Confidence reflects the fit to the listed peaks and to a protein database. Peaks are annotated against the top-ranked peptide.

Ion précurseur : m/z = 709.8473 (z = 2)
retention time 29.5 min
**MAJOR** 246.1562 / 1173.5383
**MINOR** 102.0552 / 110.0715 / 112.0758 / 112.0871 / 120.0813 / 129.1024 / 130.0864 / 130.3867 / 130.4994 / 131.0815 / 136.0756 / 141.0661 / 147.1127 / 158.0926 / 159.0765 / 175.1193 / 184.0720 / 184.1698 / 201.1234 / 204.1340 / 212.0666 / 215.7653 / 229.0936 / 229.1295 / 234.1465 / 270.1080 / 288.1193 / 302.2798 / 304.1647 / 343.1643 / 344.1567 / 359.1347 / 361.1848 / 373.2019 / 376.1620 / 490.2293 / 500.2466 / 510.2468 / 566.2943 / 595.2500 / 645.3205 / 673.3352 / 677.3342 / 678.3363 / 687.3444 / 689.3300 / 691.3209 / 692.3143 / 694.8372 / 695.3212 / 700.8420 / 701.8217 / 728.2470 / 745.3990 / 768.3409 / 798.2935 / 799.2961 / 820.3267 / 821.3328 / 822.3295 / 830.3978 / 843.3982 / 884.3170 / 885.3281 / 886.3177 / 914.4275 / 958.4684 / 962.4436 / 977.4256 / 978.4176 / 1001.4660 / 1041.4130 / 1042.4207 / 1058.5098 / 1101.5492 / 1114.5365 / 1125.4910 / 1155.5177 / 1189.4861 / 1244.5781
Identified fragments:
mz,ion
102.06,E immonium
112.09,R-NH3 immonium
131.08,a2
141.07,b2-H2O
158.09,y1-NH3
159.08,b2
175.12,y1
201.12,IS internal
229.13,y2-NH3
246.16,y2
270.11,b3-H2O
288.12,b3
344.16,y3-NH3
361.18,y3
373.20,y6++
490.23,y4
500.25,DRVE internal
566.29,y10++
700.84,prec-H2O++
745.40,y6
830.40,b8
843.40,y7-NH3
914.43,y8-NH3
1001.47,y9-NH3
1058.51,b10
1155.52,b11-H2O
1173.54,b11
1244.58,b12
Possible peptides:
1. ASEISADRVEDAR	confident, 99%
Molecular formula: C56H95N19O24; Mass error: +0.2 ppm; Intensity explained: 68%; Bonds covered: 8 of 12; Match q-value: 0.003; Neutral mass: 1417.680 Da; Order taken from the database: A1-S2, I4-D7

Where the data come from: The sample was digested using trypsin. Fragmentation: HCD; instrument: Q Exactive HF-X.